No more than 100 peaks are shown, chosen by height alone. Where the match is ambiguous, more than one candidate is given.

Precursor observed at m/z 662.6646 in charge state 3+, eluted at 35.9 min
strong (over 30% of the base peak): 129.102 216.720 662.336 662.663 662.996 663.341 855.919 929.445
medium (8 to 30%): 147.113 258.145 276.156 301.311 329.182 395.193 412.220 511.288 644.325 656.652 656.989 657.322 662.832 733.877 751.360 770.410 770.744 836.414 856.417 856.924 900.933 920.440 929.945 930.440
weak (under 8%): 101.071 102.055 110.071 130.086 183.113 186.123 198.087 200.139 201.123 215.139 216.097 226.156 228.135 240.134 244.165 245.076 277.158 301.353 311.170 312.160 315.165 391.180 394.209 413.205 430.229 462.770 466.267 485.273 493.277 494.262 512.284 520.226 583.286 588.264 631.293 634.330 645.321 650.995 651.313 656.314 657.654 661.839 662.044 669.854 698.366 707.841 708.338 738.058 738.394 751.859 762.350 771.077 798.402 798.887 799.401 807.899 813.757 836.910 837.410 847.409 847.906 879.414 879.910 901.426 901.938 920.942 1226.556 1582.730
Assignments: 102.055 is E immonium; 129.102 is y1-H2O; 130.086 is y1-NH3; 147.113 is y1; 183.113 is IS-H2O internal; 186.123 is b2; 201.123 is IS internal; 245.076 is ED internal; 258.145 is y2-H2O; 276.156 is y2; 277.158 is y2 M+1; 315.165 is b3; 391.180 is y3; 485.273 is b5; 520.226 is y4; 634.330 is b12++; 656.652 is parent-H2O+++; 656.989 is parent-NH3+++; 657.322 is parent-NH3+++ M+1; 657.654 is parent-NH3+++ M+2; 662.663 is parent+++; 662.996 is parent+++ M+1; 669.854 is b13++; 698.366 is b14++; 707.841 is y13++; 708.338 is y13++ M+1; 733.877 is b15++; 751.360 is y14++; 751.859 is y14++ M+1; 798.402 is b16++; 798.887 is y15-H2O++; 807.899 is y15++; 836.414 is y16++; 836.910 is y16++ M+1; 837.410 is y16++ M+2; 847.409 is b17-NH3++; 847.906 is b17-NH3++ M+1; 855.919 is b17++; 856.417 is b17++ M+1; 856.924 is b17++ M+2; 900.933 is y17++; 920.440 is b18++; 920.942 is b18++ M+1; 929.445 is y18++; 929.945 is y18++ M+1; 930.440 is y18++ M+2
Peptide: KGEGISPLREEAAGAEDEK (confidence 99%)
Chemical formula: C82H136N24O33; Mass error: +0.9 ppm; Intensity explained: 59%; Cleavages seen: 13 of 18; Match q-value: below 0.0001; Taxon: Mus musculus

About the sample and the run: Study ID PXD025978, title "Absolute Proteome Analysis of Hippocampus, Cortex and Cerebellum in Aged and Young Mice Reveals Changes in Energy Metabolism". Organism(s): Mus musculus. Conditions of this sample: strain: C57BL/10J; extract: SDS lysate, MED FASP LysC and trypsin digest. Protein digestion was performed with trypsin. The instrument was Q Exactive HF, and the fragmentation method was HCD.